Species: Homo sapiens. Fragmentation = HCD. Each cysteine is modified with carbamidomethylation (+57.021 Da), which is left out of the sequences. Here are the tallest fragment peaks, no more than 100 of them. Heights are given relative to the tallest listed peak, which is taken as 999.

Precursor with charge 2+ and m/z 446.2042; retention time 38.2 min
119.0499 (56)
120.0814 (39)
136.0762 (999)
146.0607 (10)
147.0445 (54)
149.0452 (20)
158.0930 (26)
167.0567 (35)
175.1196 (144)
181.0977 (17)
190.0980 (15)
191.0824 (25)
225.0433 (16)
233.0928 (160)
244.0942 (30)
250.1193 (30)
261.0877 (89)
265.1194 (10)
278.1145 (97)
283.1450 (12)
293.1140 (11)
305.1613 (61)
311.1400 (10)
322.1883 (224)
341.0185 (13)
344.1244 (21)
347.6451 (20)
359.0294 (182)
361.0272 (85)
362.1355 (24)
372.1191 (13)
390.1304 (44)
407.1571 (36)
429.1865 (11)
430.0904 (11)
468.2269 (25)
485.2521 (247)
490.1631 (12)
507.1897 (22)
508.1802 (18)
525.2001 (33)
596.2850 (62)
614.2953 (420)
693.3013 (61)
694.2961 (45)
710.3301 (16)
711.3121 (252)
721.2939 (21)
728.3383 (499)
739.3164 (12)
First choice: YNEYFR
Assignment confidence: 99%
Molecular formula: C42H54N10O12 | Mass error: +1.8 ppm | Bonds covered: 5 of 5 | Neutral mass: 890.394 Da
Peak labels: 175.12 (y1), 322.19 (y2), 485.25 (y3), 614.30 (y4), 728.34 (y5), 278.11 (b2), 407.16 (b3), 158.09 (y1-NH3), 305.16 (y2-NH3), 468.23 (y3-NH3), 596.29 (y4-H2O), 710.33 (y5-H2O), 711.31 (y5-NH3), 261.09 (b2-NH3), 390.13 (b3-NH3), 250.12 (a2), 244.09 (internal NE), 265.12 (internal EY-CO), 283.15 (internal YF-CO), 293.11 (internal EY), 311.14 (internal YF), 120.08 (imm. F), 136.08 (imm. Y)